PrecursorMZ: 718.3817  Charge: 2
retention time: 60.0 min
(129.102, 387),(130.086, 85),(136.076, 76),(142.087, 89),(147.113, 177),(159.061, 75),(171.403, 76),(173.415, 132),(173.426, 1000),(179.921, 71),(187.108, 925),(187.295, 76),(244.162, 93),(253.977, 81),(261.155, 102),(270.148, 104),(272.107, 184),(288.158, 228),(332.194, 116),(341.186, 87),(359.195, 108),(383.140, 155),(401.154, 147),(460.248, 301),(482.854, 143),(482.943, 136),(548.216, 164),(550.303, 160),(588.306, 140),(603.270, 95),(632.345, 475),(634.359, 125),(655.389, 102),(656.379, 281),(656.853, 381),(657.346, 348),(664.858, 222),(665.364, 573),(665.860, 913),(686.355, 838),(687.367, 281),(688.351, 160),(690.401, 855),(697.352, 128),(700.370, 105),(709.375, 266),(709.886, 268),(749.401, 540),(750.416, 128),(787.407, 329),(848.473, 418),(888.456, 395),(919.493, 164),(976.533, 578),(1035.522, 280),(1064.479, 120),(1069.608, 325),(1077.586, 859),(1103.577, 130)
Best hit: ATK[+58.0055]TGAVAQFAAGGK
Certainty: 0.75
Other possibilities: anything else - 0.25
Observed mass: 1434.749 Da
What each peak is: y(1)+ = 147.113 | y(3)+ = 261.155 | y(4)+ = 332.194 | y(6)+ = 550.303 | y(8)+ = 749.401 | y(9)+ = 848.473 | y(10)+ = 919.493 | y(11)+ = 976.533 | y(12)+ = 1077.586 | y(13)++ = 632.345 | b(3)+ = 359.195 | b(4)+ = 460.248 | b(6)+ = 588.306 | b(7)+ = 687.367 | y(1)-H2O+ = 129.102 | y(1)-NH3+ = 130.086 | y(2)-NH3+ = 187.108 | b(3)-H2O+ = 341.186 | parent-H2O++ = 709.375 | parent-NH3++ = 709.886

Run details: Experimental condition: material: cell lysate; treatment: vehicle (DMSO); time: 4 h. The peptides come from proteins digested with trypsin. The spectra were recorded on Orbitrap Fusion.